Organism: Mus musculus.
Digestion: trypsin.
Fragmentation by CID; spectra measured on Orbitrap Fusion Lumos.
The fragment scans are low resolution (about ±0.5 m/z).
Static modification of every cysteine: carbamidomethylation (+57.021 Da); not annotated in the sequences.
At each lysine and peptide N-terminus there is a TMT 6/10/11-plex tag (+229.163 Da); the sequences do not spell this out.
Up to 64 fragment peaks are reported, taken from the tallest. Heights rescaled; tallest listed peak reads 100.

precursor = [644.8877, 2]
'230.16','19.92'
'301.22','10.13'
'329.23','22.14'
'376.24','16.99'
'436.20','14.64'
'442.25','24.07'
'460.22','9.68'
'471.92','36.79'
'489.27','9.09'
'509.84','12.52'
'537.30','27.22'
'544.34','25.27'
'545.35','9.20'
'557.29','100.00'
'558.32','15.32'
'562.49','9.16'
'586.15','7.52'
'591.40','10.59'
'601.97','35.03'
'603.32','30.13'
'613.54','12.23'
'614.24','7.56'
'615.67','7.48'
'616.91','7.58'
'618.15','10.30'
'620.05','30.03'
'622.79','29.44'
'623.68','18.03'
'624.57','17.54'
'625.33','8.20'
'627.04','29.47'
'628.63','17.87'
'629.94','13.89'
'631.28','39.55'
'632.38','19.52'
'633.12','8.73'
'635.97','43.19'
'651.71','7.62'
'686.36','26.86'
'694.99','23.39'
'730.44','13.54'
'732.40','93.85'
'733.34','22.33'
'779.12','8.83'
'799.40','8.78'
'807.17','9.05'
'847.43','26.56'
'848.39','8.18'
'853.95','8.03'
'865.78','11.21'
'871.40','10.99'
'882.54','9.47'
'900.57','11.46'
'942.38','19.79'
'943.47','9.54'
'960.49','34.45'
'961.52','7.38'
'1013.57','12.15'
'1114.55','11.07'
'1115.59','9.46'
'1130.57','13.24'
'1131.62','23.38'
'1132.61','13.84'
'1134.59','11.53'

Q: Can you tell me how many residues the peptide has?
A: 9 residues in total.

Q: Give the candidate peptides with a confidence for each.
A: VLDELTLTR
ID confidence: 99%

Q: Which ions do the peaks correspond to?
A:
- b3, 557.29
- y6, 732.40
- prec-H2O++, 635.97
- y8-H2O++, 471.92
- y8, 960.49
- y5, 603.32
- b4, 686.36
- y7, 847.43
- b2, 442.25
- y6 M+1, 733.34
- b1, 329.23
- b3 M+1, 558.32
- b7, 1013.57
- b6, 900.57
- b8, 1114.55
- a1, 301.22
- b6-H2O, 882.54
- b8 M+1, 1115.59
- b5, 799.40
- y7 M+1, 848.39
- y8 M+1, 961.52

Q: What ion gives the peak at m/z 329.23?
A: That's b1 at m/z 329.23, in other words the first residue (V), charge 1+.

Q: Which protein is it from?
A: Keratin, type I cytoskeletal 12 (Krt12, Q64291), residues 231 to 239.

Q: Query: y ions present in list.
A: y5, y6, y7 and y8.

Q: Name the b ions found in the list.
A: b1, b2, b3, b4, b5, b6, b7 and b8.